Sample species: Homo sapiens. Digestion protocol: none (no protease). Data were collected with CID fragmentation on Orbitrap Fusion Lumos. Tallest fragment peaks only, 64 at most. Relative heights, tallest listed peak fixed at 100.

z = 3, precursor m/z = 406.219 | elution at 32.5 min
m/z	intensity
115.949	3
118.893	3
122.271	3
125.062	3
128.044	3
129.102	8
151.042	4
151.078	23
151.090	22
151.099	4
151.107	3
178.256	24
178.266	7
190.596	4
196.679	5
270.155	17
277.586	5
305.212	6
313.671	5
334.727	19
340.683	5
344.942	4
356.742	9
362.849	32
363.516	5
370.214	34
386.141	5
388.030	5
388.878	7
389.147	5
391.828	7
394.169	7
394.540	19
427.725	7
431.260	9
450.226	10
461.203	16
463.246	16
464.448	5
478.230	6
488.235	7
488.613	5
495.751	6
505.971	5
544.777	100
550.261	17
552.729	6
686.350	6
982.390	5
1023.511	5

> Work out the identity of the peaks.
270.155 [y4++], 313.671 [y5++], 370.214 [y6++], 427.725 [y7++], 463.246 [y8++], 544.777 [y9++], 478.230 [b4], 461.203 [b4-NH3]

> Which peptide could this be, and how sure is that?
{"KYADLSHNRL": 0.99}

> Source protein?
Arginine--tRNA ligase, cytoplasmic (RARS1, P54136), residues 504 to 513.

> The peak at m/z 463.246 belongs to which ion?
The ion at m/z 463.246 is y8++, corresponding to the last 8 residues (ADLSHNRL), charge 2+.

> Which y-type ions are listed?
y4, y5, y6, y7, y8 and y9.

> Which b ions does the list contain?
b4.